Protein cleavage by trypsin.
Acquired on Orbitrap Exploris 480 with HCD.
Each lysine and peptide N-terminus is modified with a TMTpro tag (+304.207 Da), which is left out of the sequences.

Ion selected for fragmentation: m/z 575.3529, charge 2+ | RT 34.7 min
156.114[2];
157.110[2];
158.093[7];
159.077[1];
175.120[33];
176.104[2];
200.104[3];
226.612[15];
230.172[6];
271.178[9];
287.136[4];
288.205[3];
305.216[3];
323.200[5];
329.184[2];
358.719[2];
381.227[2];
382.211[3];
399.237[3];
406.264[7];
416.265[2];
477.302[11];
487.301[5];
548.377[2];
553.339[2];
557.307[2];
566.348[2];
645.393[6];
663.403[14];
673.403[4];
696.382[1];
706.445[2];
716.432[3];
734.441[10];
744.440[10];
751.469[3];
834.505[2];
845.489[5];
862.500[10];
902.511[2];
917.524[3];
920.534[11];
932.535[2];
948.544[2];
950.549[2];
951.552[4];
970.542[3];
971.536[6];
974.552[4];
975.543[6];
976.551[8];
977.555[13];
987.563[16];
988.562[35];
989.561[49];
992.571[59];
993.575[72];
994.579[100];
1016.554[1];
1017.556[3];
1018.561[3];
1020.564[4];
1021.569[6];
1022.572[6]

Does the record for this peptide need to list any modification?
No, there is none to report.

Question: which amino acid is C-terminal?
Arginine, written R.

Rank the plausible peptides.
- TAVSAQLR (prob. 0.99)

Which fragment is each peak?
y1-H2O (157.110), y1-NH3 (158.093), y1 (175.120), y2-NH3 (271.178), int SAQ (287.136), y2 (288.205), intact tag (305.216), int AVSA (329.184), y3-NH3 (399.237), b1 (406.264), y3 (416.265), b2 (477.302), y4 (487.301), a3 (548.377), y5-NH3 (557.307), p-H2O++ (566.348), b4-H2O (645.393), b4 (663.403), y6 (673.403), a5 (706.445), b5-H2O (716.432), b5 (734.441), y7 (744.440), a6 (834.505), b6 (862.500)

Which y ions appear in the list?
y1, y2, y3, y4, y6 and y7.

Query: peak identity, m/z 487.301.
Ion: y4. m/z: 487.301. Corresponds to the last 4 residues (AQLR), charge 1+.